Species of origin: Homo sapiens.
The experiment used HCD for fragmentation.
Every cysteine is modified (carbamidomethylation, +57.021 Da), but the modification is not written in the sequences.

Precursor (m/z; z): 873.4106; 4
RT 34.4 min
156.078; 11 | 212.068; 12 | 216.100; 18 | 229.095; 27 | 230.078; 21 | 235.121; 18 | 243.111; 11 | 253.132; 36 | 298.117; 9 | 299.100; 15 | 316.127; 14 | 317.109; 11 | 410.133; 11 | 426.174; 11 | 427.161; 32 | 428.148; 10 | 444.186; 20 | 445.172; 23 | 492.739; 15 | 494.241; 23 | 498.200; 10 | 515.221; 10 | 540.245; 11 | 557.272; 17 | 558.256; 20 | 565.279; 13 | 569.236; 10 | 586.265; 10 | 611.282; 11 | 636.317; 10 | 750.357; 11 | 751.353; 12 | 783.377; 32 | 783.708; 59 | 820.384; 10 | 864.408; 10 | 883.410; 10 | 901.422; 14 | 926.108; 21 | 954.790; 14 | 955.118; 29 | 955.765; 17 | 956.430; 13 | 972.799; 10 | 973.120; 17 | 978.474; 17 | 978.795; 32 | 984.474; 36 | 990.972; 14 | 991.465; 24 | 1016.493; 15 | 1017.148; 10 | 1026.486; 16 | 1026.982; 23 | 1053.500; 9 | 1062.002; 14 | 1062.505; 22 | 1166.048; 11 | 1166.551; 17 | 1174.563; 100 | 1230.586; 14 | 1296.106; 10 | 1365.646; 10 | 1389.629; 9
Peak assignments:
mz,ion
156.078,y1
212.068,b2-NH3
216.100,int. SQ
229.095,b2
235.121,y2-H2O
253.132,y2
298.117,b3-H2O
299.100,b3-NH3
316.127,b3
426.174,b4-H2O
427.161,b4-NH3
444.186,b4
492.739,y10++
494.241,y5
540.245,b5-NH3
557.272,b5
565.279,y6
611.282,b6-NH3
636.317,y7
750.357,y8
783.377,y24+++
783.708,y24+++ isotope
864.408,y26+++
883.410,y17++
926.108,y28+++
955.118,y29+++
978.795,y30+++
984.474,y10
990.972,y20++
991.465,y20++ isotope
1016.493,y31+++
1026.486,y21++
1026.982,y21++ isotope
1053.500,y22-NH3++
1062.002,y22++
1062.505,y22++ isotope
1166.048,y24-NH3++
1166.551,y24-NH3++ isotope
1174.563,y24++
1296.106,y26++
Proposed peptide: NNSQIASGQN[Deamidated]QPQAAAGSHQLSMGQPHNAAGPSPH
Match confidence: 0.45
Not ruled out: NNSQIASGQNQ[Deamidated]PQAAAGSHQLSMGQPHNAAGPSPH, probability 0.35; NNSQIASGQ[Deamidated]NQPQAAAGSHQLSMGQPHNAAGPSPH, probability 0.10; NNSQ[Deamidated]IASGQNQPQAAAGSHQLSMGQPHNAAGPSPH, probability 0.05